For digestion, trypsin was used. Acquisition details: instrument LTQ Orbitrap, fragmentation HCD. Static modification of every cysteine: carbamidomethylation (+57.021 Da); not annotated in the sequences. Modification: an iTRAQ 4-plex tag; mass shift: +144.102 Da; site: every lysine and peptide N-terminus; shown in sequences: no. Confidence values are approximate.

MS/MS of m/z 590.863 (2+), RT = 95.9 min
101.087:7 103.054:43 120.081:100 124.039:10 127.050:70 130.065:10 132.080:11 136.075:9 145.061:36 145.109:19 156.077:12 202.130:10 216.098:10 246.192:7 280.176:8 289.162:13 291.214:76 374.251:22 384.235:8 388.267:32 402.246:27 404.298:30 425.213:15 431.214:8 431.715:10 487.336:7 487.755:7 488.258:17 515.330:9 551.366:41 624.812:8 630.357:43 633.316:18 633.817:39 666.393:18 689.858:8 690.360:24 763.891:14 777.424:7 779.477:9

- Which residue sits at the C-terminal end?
  Lysine, K.

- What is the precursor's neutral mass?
  1179.711 Da, i.e. (m/z − 1.00728) × 2.

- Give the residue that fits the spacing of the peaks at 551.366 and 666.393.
  A residue mass of 115.027, that of aspartate (D), matches the observed gap of 115.027.

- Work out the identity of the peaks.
  291.214: y1+ +K | 404.298: y2+ +L | 551.366: y3+ +F | 666.393: y4+ +D | 779.477: y5+ +L | 202.130: b1+ +G | 289.162: b2+ +S | 402.246: b3+ +L | 515.330: b4+ +L | 630.357: b5+ +D | 777.424: b6+ +F | 384.235: b3-H2O+ | 374.251: a3+ | 487.336: a4+ | 120.081: Imm-F | 145.109: tag ion

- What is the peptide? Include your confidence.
  GSLLDFLK 0.99

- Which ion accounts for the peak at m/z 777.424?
  m/z: 777.424 | Ion: b6+ | Description: the first 6 residues (GSLLDF), charge 1+

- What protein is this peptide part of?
  Tyrosine-protein kinase Yes (YES1, P07947), residues 354 to 361 (not unique: other genes encoding it, 5).

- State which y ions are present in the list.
  y1, y2, y3, y4 and y5.

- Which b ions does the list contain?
  b1, b2, b3, b4, b5 and b6.